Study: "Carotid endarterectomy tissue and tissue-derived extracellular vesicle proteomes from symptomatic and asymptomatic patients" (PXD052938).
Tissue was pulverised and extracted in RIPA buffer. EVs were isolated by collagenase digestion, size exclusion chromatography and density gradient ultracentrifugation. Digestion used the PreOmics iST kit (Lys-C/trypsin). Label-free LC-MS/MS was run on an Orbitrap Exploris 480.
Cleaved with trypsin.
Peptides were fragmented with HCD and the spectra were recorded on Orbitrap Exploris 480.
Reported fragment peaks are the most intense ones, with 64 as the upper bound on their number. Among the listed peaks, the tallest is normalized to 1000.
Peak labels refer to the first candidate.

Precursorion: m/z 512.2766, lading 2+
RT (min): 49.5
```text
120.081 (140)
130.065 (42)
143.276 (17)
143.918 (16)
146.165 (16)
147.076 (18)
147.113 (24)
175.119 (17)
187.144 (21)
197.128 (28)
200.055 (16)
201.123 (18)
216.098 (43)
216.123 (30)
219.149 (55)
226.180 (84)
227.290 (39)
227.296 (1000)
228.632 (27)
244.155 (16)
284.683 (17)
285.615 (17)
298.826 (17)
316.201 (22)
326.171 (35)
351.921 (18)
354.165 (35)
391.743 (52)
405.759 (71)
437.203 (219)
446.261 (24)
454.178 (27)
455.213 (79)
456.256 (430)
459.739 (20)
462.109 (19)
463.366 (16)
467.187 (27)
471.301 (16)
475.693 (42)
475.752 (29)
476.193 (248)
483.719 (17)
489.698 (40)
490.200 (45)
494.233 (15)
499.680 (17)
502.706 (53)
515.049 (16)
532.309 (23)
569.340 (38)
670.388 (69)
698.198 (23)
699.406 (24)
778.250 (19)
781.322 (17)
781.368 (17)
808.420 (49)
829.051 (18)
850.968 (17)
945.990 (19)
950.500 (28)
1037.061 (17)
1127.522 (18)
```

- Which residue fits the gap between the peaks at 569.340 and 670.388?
  They sit 101.048 apart, and that matches threonine (T) (residue mass 101.048).

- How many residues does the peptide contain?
  Residues: 9.

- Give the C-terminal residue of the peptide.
  That is arginine (R).

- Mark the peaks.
  456.256 y4, 437.203 b4-18, 455.213 b4, 670.388 y6, 569.340 y5, 354.165 b3, 326.171 a3, 228.632 y4^2, 175.119 y1

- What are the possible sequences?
  - [Gln->pyro-Glu]-QEITLPPSR (0.95)

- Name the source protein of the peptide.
  Cell surface glycoprotein MUC18 (MCAM, P43121), residues 596 to 604.

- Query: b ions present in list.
  b3 and b4.